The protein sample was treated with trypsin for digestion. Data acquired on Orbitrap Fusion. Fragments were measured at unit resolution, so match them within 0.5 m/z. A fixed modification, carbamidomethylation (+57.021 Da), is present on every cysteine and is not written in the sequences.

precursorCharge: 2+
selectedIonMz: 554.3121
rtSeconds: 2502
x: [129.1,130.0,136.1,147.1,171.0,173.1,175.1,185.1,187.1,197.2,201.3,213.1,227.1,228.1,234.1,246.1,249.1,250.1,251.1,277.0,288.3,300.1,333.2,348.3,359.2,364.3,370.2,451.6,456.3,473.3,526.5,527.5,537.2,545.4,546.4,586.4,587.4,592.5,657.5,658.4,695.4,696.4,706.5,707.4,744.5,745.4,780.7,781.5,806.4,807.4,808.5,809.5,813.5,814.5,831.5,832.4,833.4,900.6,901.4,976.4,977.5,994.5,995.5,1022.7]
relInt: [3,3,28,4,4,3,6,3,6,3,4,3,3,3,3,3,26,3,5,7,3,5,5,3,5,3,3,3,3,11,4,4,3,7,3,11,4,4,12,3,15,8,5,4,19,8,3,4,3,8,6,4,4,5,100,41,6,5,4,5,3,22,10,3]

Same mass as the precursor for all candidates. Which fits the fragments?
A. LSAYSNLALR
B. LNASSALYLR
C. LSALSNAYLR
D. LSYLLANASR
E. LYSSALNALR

E, that is, LYSSALNALR.

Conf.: 99%
Marked peaks: 136.1 -> immonium Y; 175.1 -> y1; 249.1 -> a2; 288.3 -> y2; 359.2 -> y3; 364.3 -> b3; 456.3 -> y4-NH3; 473.3 -> y4; 586.4 -> y5; 587.4 -> y5 isotope; 657.5 -> y6; 658.4 -> y6 isotope; 744.5 -> y7; 745.4 -> y7 isotope; 813.5 -> y8-H2O; 814.5 -> y8-NH3; 831.5 -> y8; 832.4 -> y8 isotope; 994.5 -> y9; 995.5 -> y9 isotope